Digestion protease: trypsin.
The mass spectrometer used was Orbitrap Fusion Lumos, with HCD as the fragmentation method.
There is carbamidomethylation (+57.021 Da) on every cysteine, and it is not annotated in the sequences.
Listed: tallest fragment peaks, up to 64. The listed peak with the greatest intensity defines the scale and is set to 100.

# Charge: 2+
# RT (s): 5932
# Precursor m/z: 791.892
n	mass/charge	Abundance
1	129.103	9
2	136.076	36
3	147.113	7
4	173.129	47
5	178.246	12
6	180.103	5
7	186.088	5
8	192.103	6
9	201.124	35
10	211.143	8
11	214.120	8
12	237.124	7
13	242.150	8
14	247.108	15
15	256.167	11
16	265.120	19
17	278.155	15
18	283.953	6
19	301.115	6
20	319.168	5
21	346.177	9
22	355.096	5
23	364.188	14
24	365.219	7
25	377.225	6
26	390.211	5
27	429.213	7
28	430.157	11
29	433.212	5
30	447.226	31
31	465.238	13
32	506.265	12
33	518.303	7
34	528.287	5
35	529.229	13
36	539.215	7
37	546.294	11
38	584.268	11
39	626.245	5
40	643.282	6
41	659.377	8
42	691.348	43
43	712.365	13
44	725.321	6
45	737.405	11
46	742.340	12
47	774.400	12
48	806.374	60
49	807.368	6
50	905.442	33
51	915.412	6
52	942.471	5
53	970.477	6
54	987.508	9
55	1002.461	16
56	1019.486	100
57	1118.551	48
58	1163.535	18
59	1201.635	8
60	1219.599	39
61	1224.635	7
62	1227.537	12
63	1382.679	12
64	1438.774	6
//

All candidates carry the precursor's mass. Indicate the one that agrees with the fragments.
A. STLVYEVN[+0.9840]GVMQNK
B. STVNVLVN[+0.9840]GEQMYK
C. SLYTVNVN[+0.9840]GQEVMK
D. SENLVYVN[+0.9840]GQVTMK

The peptide is SLYTVNVN[+0.9840]GQEVMK (C). The b and y ion matches total 2 for A, 1 for B, 14 for C and 2 for D.

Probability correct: 99%
Ion assignments:
147.113 → y1
278.155 → y2
377.225 → y3
506.265 → y4
691.348 → y6
806.374 → y7
905.442 → y8
1019.486 → y9
1118.551 → y10
1219.599 → y11
1382.679 → y12
201.124 → b2
364.188 → b3
465.238 → b4
129.103 → y1-H2O
1002.461 → y9-NH3
346.177 → b3-H2O
447.226 → b4-H2O
546.294 → b5-H2O
173.129 → a2
186.088 → internal GQ
214.120 → internal VN
237.124 → internal YT-CO
247.108 → internal YT-H2O
265.120 → internal YT
301.115 → internal N[+0.9840]GQ
430.157 → internal N[+0.9840]GQE
136.076 → Y immonium